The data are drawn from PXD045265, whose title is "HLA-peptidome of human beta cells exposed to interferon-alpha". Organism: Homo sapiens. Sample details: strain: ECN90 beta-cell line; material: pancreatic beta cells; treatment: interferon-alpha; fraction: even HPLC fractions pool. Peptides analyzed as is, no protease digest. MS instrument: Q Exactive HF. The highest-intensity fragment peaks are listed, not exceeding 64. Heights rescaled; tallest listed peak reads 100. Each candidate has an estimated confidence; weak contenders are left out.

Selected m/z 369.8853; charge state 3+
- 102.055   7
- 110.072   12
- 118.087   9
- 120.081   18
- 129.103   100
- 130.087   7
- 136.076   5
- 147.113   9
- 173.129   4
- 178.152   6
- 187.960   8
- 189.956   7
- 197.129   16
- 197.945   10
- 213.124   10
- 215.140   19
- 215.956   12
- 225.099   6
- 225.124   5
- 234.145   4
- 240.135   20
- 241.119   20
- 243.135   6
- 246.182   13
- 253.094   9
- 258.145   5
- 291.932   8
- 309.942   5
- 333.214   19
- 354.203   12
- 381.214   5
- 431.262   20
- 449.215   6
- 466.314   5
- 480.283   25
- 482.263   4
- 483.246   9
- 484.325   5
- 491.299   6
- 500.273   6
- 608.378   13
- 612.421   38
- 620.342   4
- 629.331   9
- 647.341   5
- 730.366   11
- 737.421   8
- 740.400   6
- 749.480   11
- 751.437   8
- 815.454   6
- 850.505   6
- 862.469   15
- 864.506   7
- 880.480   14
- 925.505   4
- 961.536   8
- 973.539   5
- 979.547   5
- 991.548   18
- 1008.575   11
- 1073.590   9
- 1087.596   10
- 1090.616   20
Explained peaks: 118.087 -> y1 +V; 246.182 -> y2 +K; 333.214 -> y3 +S; 480.283 -> y4 +F; 608.378 -> y5 +K; 737.421 -> y6 +E; 850.505 -> y7 +L; 979.547 -> y8 +E; 258.145 -> b2 +KE; 500.273 -> b4 +LE; 862.469 -> b7 +KFS; 961.536 -> y8-H2O; 240.135 -> b2-H2O; 241.119 -> b2-NH3; 354.203 -> b3-NH3; 482.263 -> b4-H2O; 483.246 -> b4-NH3; 973.539 -> b8-NH3; 491.299 -> int KFSK; 102.055 -> immonium E; 120.081 -> immonium F
Matches:
* KELEKFSKV, almost certain
Theoretical neutral mass: 1106.6336 Da | Mass error: +0.5 ppm | Matched intensity: 32% | Backbone bonds with an ion: 8 of 8 | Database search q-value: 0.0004 | Source protein: Myelin transcription factor 1 (MYT1, Q01538) | Position in protein: 575-583 | Residues the ladder does not order: none